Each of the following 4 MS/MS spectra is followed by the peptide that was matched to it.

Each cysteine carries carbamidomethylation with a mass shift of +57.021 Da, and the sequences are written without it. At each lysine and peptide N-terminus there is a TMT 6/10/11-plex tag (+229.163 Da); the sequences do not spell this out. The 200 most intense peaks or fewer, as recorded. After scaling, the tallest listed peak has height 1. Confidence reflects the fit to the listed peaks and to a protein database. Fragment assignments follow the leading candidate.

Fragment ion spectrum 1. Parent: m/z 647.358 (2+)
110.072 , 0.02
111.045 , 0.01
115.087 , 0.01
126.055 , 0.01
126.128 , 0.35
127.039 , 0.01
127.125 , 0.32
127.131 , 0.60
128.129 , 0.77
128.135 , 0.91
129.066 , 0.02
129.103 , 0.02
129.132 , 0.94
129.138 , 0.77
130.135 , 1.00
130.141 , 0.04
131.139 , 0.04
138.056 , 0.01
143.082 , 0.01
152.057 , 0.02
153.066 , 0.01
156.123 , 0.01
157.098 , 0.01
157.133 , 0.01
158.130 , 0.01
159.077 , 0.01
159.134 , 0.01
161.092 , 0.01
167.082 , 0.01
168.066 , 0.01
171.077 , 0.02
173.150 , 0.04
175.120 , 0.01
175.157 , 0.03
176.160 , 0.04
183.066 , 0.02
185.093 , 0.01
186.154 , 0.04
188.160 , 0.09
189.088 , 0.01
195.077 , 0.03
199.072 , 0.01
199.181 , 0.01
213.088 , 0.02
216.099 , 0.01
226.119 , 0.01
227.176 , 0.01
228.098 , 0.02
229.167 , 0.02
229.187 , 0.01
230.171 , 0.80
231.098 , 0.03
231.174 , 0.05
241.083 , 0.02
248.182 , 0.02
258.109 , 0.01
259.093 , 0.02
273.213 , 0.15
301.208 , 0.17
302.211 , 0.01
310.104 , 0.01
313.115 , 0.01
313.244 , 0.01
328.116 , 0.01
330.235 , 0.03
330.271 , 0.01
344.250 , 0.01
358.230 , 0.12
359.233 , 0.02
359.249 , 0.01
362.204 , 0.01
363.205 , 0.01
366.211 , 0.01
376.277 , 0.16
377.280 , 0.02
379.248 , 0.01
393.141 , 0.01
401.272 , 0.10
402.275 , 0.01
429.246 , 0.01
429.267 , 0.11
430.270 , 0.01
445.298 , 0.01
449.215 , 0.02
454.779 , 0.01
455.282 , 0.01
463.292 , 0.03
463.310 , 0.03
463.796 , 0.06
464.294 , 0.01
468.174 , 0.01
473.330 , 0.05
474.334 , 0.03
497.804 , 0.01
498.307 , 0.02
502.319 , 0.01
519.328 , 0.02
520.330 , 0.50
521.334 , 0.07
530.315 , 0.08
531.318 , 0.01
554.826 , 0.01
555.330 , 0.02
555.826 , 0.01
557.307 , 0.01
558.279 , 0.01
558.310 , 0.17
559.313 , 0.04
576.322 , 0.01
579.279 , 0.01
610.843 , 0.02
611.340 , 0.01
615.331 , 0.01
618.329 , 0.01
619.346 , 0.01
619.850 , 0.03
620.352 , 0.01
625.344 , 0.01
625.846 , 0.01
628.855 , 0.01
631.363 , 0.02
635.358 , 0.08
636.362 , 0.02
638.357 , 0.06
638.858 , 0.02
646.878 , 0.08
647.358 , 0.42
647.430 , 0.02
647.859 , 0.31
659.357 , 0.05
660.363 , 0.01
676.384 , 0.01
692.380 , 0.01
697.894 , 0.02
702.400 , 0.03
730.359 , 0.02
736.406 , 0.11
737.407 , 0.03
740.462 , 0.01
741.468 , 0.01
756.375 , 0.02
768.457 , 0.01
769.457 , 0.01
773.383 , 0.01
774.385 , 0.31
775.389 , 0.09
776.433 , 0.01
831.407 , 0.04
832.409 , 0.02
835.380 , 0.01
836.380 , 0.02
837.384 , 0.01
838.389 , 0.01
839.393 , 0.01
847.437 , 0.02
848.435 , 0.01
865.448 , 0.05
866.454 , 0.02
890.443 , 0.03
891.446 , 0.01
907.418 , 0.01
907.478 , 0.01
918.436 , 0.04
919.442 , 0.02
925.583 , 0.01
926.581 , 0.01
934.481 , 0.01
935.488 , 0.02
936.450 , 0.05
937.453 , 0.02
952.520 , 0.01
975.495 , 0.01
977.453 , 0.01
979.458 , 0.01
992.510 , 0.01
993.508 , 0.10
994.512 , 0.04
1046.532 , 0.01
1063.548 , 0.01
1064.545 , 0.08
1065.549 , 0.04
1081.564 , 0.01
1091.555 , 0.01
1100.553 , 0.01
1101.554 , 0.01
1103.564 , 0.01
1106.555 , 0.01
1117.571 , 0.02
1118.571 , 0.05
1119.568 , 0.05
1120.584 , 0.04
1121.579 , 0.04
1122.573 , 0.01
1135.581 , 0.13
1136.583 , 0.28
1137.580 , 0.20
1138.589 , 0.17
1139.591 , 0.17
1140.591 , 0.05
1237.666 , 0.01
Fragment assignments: [(376.277, "y1 +K"), (463.310, "y2 +S"), (520.330, "y3 +G"), (635.358, "y4 +N[Deamidated]"), (736.406, "y5 +T"), (865.448, "y6 +E"), (993.508, "y8 +GA"), (301.208, "b1 +A"), (358.230, "b2 +G"), (429.267, "b3 +A"), (558.310, "b4 +E"), (659.357, "b5 +T"), (774.385, "b6 +N[Deamidated]"), (831.407, "b7 +G"), (918.436, "b8 +S"), (359.249, "y1-NH3"), (445.298, "y2-H2O"), (502.319, "y3-H2O"), (618.329, "y4-NH3"), (847.437, "y6-H2O"), (975.495, "y8-H2O"), (756.375, "b6-H2O"), (273.213, "a1"), (330.235, "a2"), (401.272, "a3"), (530.315, "a4"), (631.363, "a5"), (890.443, "a8"), (638.357, "parent-H2O²⁺"), (647.358, "parent²⁺"), (129.066, "internal-GA"), (213.088, "internal-ET-H2O"), (231.098, "internal-ET"), (258.109, "internal-GAE"), (230.171, "intact tag"), (126.128, "reporter ion"), (127.125, "reporter ion"), (127.131, "reporter ion"), (128.129, "reporter ion"), (128.135, "reporter ion"), (129.132, "reporter ion"), (129.138, "reporter ion"), (130.135, "reporter ion"), (130.141, "reporter ion"), (131.139, "reporter ion"), (231.174, "intact tag+i"), (302.211, "b1+i"), (359.233, "b2+i"), (377.280, "y1+i"), (402.275, "a3+i"), (430.270, "b3+i"), (521.334, "y3+i"), (531.318, "a4+i"), (559.313, "b4+i"), (636.362, "y4+i"), (638.858, "parent-H2O²⁺+i"), (647.859, "parent²⁺+i"), (660.363, "b5+i"), (737.407, "y5+i"), (775.389, "b6+i"), (832.409, "b7+i"), (848.435, "y6-H2O+i"), (866.454, "y6+i"), (891.446, "a8+i"), (919.442, "b8+i"), (994.512, "y8+i")]
Peptide candidates:
1. AGAETN[Deamidated]GSK: secure, 99%
PTMs: deamidation on N6
Cleavages seen: 8 of 8
Residues whose order the peaks leave open: none

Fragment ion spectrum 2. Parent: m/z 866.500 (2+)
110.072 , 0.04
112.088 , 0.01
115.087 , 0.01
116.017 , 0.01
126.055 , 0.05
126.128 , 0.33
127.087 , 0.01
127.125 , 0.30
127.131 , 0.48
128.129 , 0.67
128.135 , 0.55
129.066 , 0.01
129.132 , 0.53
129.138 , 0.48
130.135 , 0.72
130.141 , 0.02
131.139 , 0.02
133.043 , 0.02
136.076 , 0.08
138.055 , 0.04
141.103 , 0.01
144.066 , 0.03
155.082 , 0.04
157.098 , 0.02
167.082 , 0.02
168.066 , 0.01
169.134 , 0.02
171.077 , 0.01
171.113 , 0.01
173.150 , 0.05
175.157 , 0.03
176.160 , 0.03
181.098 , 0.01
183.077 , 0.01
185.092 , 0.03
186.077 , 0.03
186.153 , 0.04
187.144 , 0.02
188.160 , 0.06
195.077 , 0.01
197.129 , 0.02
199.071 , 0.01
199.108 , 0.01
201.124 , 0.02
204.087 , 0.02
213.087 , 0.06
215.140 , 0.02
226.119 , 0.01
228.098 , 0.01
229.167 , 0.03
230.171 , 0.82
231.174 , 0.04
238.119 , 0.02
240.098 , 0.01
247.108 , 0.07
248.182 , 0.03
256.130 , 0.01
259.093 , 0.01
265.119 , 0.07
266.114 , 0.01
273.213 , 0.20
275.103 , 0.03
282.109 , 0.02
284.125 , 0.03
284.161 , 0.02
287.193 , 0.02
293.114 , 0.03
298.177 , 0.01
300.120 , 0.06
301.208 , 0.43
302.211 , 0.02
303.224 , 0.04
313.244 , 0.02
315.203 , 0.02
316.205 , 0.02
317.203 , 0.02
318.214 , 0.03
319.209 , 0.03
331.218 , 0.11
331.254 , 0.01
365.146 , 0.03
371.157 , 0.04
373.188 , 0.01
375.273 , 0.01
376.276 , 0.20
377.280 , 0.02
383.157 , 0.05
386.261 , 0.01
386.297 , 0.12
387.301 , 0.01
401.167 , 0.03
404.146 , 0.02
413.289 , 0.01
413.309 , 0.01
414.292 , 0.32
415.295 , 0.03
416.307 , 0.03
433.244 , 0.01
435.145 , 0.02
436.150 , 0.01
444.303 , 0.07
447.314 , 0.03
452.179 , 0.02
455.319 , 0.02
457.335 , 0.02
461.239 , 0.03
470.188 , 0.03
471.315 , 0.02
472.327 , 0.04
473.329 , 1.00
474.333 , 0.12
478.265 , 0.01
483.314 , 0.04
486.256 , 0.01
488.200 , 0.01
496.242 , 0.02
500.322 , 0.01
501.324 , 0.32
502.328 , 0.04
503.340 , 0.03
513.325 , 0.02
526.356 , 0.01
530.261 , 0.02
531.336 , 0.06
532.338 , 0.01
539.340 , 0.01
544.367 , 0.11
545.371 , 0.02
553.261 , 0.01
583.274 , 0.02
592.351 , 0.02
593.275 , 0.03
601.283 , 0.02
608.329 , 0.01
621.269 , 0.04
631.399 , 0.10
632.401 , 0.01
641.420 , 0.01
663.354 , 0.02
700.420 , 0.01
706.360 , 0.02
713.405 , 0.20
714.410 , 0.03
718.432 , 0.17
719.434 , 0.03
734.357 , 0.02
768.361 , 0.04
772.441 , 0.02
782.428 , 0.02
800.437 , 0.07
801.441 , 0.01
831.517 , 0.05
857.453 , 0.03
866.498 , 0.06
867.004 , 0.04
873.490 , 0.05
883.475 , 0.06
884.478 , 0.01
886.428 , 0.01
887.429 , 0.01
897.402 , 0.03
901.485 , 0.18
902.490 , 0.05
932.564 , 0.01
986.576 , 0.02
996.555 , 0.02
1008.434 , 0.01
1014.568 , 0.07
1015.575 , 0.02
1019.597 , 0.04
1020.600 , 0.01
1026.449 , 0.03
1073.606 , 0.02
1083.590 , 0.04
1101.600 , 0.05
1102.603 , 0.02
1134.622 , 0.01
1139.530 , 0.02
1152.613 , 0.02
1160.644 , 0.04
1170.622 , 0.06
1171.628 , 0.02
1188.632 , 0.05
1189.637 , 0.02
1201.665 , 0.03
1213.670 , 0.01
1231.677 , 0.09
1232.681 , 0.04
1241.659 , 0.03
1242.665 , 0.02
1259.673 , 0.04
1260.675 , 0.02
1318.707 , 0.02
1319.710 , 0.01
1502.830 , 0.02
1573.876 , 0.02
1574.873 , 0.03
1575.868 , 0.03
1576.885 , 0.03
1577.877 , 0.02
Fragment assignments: [(376.276, "y1 +K"), (473.329, "y2 +P"), (544.367, "y3 +A"), (631.399, "y4 +S"), (718.432, "y5 +S"), (831.517, "y6 +I"), (932.564, "y7 +T"), (1019.597, "y8 +S"), (1134.622, "y9 +N[Deamidated]"), (1231.677, "y10 +P"), (1318.707, "y11 +S"), (301.208, "b1 +A"), (414.292, "b2 +L"), (501.324, "b3 +S"), (713.405, "b5 +PN[Deamidated]"), (800.437, "b6 +S"), (901.485, "b7 +T"), (1014.568, "b8 +I"), (1101.600, "b9 +S"), (1188.632, "b10 +S"), (1259.673, "b11 +A"), (455.319, "y2-H2O"), (526.356, "y3-H2O"), (700.420, "y5-H2O"), (1213.670, "y10-H2O"), (483.314, "b3-H2O"), (782.428, "b6-H2O"), (883.475, "b7-H2O"), (996.555, "b8-H2O"), (1083.590, "b9-H2O"), (1170.622, "b10-H2O"), (1241.659, "b11-H2O"), (273.213, "a1"), (386.297, "a2"), (772.441, "a6"), (873.490, "a7"), (986.576, "a8"), (1073.606, "a9"), (1160.644, "a10"), (866.498, "parent²⁺"), (157.098, "internal-SP-CO"), (167.082, "internal-SP-H2O"), (185.092, "internal-SP"), (187.144, "internal-TI-CO"), (197.129, "internal-TI-H2O"), (201.124, "internal-LS"), (213.087, "internal-PN[Deamidated]"), (215.140, "internal-TI"), (238.119, "internal-SAP-H2O"), (256.130, "internal-SAP"), (282.109, "internal-SPN[Deamidated]-H2O"), (298.177, "internal-LSP"), (300.120, "internal-SPN[Deamidated]"), (401.167, "internal-PN[Deamidated]ST"), (601.283, "internal-PN[Deamidated]STIS"), (230.171, "intact tag"), (126.128, "reporter ion"), (127.125, "reporter ion"), (127.131, "reporter ion"), (128.129, "reporter ion"), (128.135, "reporter ion"), (129.132, "reporter ion"), (129.138, "reporter ion"), (130.135, "reporter ion"), (130.141, "reporter ion"), (131.139, "reporter ion"), (231.174, "intact tag+i"), (302.211, "b1+i"), (377.280, "y1+i"), (387.301, "a2+i"), (415.295, "b2+i"), (474.333, "y2+i"), (502.328, "b3+i"), (545.371, "y3+i"), (632.401, "y4+i"), (714.410, "b5+i"), (719.434, "y5+i"), (801.441, "b6+i"), (867.004, "parent²⁺+i"), (884.478, "b7-H2O+i"), (902.490, "b7+i"), (1015.575, "b8+i"), (1020.600, "y8+i"), (1102.603, "b9+i"), (1171.628, "b10-H2O+i"), (1189.637, "b10+i"), (1232.681, "y10+i"), (1242.665, "b11-H2O+i"), (1260.675, "b11+i"), (1319.710, "y11+i")]
Peptide candidates:
1. ALSPN[Deamidated]STISSAPK: secure, 99%
PTMs: deamidation on N5
Cleavages seen: 12 of 12
Residues whose order the peaks leave open: none

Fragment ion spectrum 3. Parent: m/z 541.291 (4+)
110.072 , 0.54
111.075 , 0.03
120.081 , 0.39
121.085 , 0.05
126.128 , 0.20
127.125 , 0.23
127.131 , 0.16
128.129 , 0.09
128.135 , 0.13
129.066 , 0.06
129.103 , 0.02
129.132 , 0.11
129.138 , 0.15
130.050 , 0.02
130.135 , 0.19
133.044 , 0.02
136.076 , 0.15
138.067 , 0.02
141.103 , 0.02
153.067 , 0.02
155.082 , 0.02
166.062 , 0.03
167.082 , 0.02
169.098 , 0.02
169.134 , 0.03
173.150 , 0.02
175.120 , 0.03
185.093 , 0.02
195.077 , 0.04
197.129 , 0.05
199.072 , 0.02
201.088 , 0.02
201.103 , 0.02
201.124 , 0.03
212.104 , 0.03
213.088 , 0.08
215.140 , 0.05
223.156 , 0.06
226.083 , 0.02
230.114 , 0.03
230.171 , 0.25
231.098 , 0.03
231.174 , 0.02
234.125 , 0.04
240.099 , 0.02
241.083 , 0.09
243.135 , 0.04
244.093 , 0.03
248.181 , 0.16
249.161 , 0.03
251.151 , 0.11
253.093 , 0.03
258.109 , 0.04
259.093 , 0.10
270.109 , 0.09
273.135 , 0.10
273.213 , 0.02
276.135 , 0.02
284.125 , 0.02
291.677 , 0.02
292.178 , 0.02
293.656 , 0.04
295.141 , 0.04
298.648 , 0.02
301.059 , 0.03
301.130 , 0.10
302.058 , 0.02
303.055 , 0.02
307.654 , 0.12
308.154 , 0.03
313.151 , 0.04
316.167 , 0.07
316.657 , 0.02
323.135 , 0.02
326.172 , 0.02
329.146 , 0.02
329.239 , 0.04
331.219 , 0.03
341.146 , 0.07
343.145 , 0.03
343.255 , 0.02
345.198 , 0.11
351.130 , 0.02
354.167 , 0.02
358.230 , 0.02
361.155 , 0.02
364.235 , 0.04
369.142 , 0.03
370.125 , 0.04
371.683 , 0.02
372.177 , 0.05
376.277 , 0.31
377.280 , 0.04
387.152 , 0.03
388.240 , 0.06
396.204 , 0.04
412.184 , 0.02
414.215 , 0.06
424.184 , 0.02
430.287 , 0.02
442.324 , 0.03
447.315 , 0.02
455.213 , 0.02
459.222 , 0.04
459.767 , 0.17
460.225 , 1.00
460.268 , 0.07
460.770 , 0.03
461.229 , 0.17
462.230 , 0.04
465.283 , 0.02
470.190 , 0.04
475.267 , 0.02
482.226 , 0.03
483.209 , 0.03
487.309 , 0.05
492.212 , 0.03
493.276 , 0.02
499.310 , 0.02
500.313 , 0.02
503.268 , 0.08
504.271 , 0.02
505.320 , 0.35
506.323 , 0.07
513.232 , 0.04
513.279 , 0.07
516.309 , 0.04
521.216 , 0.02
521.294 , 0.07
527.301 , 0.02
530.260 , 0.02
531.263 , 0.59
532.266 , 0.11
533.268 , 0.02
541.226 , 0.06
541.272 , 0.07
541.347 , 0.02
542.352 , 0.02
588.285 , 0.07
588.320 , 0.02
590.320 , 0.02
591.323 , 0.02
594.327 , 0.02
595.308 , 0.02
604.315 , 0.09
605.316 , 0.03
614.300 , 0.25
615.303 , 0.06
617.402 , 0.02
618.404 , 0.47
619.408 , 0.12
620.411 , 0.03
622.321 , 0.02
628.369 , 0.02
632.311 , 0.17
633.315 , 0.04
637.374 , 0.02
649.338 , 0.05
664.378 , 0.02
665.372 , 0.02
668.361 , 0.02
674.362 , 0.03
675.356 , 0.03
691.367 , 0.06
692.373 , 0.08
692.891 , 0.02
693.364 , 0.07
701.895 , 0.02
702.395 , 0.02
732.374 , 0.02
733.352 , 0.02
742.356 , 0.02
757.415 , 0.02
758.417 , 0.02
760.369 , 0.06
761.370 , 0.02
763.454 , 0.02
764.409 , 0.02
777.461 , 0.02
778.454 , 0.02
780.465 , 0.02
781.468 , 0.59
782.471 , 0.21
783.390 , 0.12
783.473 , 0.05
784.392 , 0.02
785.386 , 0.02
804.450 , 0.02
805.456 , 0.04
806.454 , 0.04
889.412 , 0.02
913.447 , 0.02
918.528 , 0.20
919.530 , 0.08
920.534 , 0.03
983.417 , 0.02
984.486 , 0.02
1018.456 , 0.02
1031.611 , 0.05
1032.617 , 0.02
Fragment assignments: [(376.277, "y1 +K"), (505.320, "y2 +E"), (618.404, "y3 +L"), (781.468, "y4 +Y"), (918.528, "y5 +H"), (459.767, "y5²⁺"), (1031.611, "y6 +L"), (516.309, "y6²⁺"), (637.374, "y8²⁺ +EI"), (701.895, "y9²⁺ +E"), (345.198, "b1 +D"), (460.225, "b2 +N[Deamidated]"), (531.263, "b3 +A"), (632.311, "b4 +T"), (760.369, "b5 +Q"), (889.412, "b6 +E"), (1018.456, "b7 +E"), (487.309, "y2-H2O"), (763.454, "y4-H2O"), (628.369, "y8-H2O²⁺"), (692.891, "y9-H2O²⁺"), (757.415, "y10-NH3²⁺"), (614.300, "b4-H2O"), (742.356, "b5-H2O"), (503.268, "a3"), (604.315, "a4"), (732.374, "a5"), (212.104, "internal-TQ-H2O"), (215.140, "internal-EI-CO"), (223.156, "internal-LH-CO"), (230.114, "internal-TQ"), (231.098, "internal-EE-CO"), (240.099, "internal-QE-H2O"), (241.083, "internal-EE-H2O"), (243.135, "internal-EI"), (251.151, "internal-LH"), (258.109, "internal-QE"), (259.093, "internal-EE"), (273.135, "internal-HY-CO"), (301.130, "internal-HY"), (354.167, "internal-EEI-H2O"), (364.235, "internal-ILH"), (369.142, "internal-QEE-H2O"), (372.177, "internal-EEI"), (387.152, "internal-QEE"), (414.215, "internal-LHY"), (493.276, "internal-EILH"), (527.301, "internal-ILHY"), (110.072, "immonium H"), (136.076, "immonium Y"), (230.171, "intact tag"), (126.128, "reporter ion"), (127.125, "reporter ion"), (127.131, "reporter ion"), (128.129, "reporter ion"), (128.135, "reporter ion"), (129.132, "reporter ion"), (129.138, "reporter ion"), (130.135, "reporter ion"), (111.075, "immonium H+i"), (231.174, "intact tag+i"), (377.280, "y1+i"), (460.268, "y5²⁺+i"), (460.770, "y5²⁺+2i"), (461.229, "b2+i"), (462.230, "b2+2i"), (504.271, "a3+i"), (506.323, "y2+i"), (532.266, "b3+i"), (533.268, "b3+2i"), (605.316, "a4+i"), (615.303, "b4-H2O+i"), (619.408, "y3+i"), (620.411, "y3+2i"), (633.315, "b4+i"), (702.395, "y9²⁺+i"), (761.370, "b5+i"), (782.471, "y4+i"), (783.473, "y4+2i"), (919.530, "y5+i"), (920.534, "y5+2i"), (1032.617, "y6+i")]
Peptide candidates:
1. DN[Deamidated]ATQEEILHYLEK: secure, 99%
PTMs: deamidation on N2
Cleavages seen: 13 of 13
Residues whose order the peaks leave open: none

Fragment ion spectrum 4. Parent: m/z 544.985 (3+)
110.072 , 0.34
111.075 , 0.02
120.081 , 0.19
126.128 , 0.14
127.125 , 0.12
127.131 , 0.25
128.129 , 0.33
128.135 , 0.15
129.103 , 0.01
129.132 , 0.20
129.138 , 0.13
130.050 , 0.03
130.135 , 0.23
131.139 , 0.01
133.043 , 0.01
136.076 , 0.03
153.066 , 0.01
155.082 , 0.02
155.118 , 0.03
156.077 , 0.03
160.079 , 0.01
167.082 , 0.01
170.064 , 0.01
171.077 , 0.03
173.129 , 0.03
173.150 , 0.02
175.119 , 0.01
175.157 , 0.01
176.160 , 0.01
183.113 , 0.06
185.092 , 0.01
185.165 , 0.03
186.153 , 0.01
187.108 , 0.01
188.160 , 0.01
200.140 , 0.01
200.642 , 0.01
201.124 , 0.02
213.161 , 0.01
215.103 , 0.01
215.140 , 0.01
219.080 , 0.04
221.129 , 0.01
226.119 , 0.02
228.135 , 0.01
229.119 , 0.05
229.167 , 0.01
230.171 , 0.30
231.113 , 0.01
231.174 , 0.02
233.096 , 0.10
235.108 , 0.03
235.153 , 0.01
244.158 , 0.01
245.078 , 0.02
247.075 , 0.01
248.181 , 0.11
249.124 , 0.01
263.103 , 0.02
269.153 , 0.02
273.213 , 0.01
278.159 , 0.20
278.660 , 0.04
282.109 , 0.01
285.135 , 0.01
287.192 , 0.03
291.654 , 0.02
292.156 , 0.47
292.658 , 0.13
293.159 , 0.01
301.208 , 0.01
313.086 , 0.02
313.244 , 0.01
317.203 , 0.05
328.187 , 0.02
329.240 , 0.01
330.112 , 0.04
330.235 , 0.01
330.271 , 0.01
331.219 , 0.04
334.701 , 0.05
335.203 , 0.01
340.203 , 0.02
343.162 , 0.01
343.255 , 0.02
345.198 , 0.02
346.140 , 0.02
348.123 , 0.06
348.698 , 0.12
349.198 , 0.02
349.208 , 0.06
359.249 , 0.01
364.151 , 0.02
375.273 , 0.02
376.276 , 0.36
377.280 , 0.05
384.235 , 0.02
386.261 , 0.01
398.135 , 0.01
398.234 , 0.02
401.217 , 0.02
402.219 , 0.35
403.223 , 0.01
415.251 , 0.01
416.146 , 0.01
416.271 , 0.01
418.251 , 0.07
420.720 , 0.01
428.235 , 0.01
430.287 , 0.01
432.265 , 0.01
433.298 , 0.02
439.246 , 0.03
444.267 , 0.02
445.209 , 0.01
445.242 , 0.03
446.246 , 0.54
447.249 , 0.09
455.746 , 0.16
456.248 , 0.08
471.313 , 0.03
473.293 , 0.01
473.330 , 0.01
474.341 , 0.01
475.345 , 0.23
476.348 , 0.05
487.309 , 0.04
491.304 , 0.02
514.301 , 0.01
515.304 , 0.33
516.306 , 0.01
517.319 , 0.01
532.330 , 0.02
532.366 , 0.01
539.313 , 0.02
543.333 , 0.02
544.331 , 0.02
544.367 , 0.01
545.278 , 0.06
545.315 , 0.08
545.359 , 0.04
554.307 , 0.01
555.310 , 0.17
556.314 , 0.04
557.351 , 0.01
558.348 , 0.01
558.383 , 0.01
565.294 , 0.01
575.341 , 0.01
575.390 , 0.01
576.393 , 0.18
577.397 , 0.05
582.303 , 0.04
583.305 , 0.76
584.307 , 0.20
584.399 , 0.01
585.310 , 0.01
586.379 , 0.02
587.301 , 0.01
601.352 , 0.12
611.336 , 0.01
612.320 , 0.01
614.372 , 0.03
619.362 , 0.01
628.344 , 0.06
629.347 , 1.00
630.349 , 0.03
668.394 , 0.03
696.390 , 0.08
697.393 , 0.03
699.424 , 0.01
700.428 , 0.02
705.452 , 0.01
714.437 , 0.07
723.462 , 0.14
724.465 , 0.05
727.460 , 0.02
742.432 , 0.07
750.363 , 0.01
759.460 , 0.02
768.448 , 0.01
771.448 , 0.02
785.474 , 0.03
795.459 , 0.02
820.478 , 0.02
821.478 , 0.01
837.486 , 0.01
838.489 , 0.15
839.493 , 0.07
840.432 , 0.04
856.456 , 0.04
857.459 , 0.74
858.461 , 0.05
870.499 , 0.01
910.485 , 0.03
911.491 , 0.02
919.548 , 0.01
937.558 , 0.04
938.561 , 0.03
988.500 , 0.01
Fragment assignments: [(376.276, "y1 +K"), (475.345, "y2 +V"), (576.393, "y3 +T"), (723.462, "y4 +F"), (838.489, "y5 +N[Deamidated]"), (937.558, "y6 +V"), (317.203, "b1 +S"), (446.246, "b2 +E"), (583.305, "b3 +H"), (292.156, "b3²⁺"), (696.390, "b4 +L"), (348.698, "b4²⁺"), (795.459, "b5 +V"), (398.234, "b5²⁺"), (910.485, "b6 +N[Deamidated]"), (455.746, "b6²⁺"), (359.249, "y1-NH3"), (558.383, "y3-H2O"), (705.452, "y4-H2O"), (820.478, "y5-H2O"), (919.548, "y6-H2O"), (428.235, "b2-H2O"), (565.294, "b3-H2O"), (418.251, "a2"), (555.310, "a3"), (668.394, "a4"), (539.313, "parent-NH3³⁺"), (173.129, "internal-TV-CO"), (183.113, "internal-TV-H2O"), (185.165, "internal-LV-CO"), (187.108, "internal-VN[Deamidated]-CO"), (201.124, "internal-TV"), (213.161, "internal-LV"), (215.103, "internal-VN[Deamidated]"), (221.129, "internal-FT-CO"), (231.113, "internal-FT-H2O"), (235.108, "internal-N[Deamidated]F-CO"), (249.124, "internal-FT"), (263.103, "internal-N[Deamidated]F"), (328.187, "internal-LVN[Deamidated]"), (346.140, "internal-N[Deamidated]FT-H2O"), (364.151, "internal-N[Deamidated]FT"), (110.072, "immonium H"), (120.081, "immonium F"), (230.171, "intact tag"), (126.128, "reporter ion"), (127.125, "reporter ion"), (127.131, "reporter ion"), (128.129, "reporter ion"), (128.135, "reporter ion"), (129.132, "reporter ion"), (129.138, "reporter ion"), (130.135, "reporter ion"), (131.139, "reporter ion"), (111.075, "immonium H+i"), (231.174, "intact tag+i"), (292.658, "b3²⁺+i"), (293.159, "b3²⁺+2i"), (349.198, "b4²⁺+i"), (377.280, "y1+i"), (447.249, "b2+i"), (456.248, "b6²⁺+i"), (476.348, "y2+i"), (556.314, "a3+i"), (577.397, "y3+i"), (584.307, "b3+i"), (585.310, "b3+2i"), (697.393, "b4+i"), (724.465, "y4+i"), (821.478, "y5-H2O+i"), (839.493, "y5+i"), (911.491, "b6+i"), (938.561, "y6+i")]
Peptide candidates:
1. SEHLVN[Deamidated]FTVK: secure, 99%
PTMs: deamidation on N6
Cleavages seen: 9 of 9
Residues whose order the peaks leave open: none

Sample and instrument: In terms of species, the sample is from Mus musculus.